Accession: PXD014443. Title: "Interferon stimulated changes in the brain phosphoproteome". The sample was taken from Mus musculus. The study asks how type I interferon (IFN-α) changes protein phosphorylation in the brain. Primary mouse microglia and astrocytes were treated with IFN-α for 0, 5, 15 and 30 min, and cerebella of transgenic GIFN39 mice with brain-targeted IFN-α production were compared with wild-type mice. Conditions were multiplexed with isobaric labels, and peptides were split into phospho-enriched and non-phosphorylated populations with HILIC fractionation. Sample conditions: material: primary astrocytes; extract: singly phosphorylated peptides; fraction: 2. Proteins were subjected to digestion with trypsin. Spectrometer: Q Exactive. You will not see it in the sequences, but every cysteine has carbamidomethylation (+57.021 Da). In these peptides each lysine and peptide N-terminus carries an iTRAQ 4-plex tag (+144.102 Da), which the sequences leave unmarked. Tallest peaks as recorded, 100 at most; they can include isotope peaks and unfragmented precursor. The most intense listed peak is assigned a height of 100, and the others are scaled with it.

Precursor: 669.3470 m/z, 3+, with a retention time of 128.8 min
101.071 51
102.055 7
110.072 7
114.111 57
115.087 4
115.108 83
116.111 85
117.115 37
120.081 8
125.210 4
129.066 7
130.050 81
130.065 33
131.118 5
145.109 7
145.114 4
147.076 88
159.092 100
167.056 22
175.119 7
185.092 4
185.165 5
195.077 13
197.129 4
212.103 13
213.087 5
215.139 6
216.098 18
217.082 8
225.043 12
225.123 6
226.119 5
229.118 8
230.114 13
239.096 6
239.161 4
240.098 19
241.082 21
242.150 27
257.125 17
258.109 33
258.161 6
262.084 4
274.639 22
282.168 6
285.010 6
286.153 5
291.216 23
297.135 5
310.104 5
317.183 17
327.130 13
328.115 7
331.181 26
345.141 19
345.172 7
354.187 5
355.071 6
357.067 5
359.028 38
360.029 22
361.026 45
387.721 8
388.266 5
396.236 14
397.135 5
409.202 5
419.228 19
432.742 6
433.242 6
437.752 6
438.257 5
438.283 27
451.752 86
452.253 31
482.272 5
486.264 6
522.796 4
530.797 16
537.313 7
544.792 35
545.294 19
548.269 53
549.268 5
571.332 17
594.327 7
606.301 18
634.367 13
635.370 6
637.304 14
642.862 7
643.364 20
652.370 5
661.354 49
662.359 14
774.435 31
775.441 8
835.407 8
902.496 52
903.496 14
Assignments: 147.076 [y1 +Q], 282.168 [b1 +H], 419.228 [b2 +H], 548.269 [b3 +E], 274.639 [b3++], 661.354 [b4 +I], 331.181 [b4++], 774.435 [b5 +L], 387.721 [b5++], 902.496 [b6 +Q], 451.752 [b6++], 544.792 [b7++ +W], 594.327 [b8++ +V], 129.066 [y1-H2O], 130.050 [y1-NH3], 257.125 [y2-H2O], 258.109 [y2-NH3], 345.141 [y3-NH3], 212.103 [int. QT-H2O], 216.098 [int. SQ], 217.082 [int. TD], 230.114 [int. QT], 242.150 [int. LQ], 258.161 [int. WV-CO], 286.153 [int. WV], 101.071 [immonium Q], 102.055 [immonium E], 110.072 [immonium H], 159.092 [immonium W], 145.109 [tag ion], 114.111 [reporter], 115.108 [reporter], 116.111 [reporter], 117.115 [reporter], 452.253 [b6++ 13C], 545.294 [b7++ 13C], 549.268 [b3 13C], 662.359 [b4 13C], 775.441 [b5 13C], 903.496 [b6 13C]
Hits:
* HHEILQWVLQTDSQQ: 99%
PTMs: only the fixed ones
Formula: C86[13C]3H136N25[15N]O27
Monoisotopic mass: 2005.0139 Da
Precursor mass error: +2.6 ppm
Explained intensity: 66%
Cleavages seen: 9 of 14
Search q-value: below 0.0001
Source protein: Leucine-rich repeat-containing protein 59 (Lrrc59, Q922Q8)
Residues: 293-307
Organism: Mus musculus
Precursor neutral mass: 2005.019 Da